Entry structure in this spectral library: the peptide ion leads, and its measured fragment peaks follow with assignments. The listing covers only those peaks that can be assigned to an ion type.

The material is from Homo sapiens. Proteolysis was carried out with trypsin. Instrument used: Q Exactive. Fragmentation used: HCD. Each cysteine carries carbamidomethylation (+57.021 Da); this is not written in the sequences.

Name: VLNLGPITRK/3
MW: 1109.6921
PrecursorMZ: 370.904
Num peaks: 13
84.08 20 imm K-NH3
86.10 100 imm L/I
87.06 4 imm N
129.10 31 y1-H2O+
185.16 19 a2+
213.16 4 b2+
307.70 6 y5++
336.21 4 y6++
404.26 6 y3+
517.34 4 y4+
614.40 9 y5+
671.42 17 y6+
784.51 5 y7+
Certainty: confident, 99%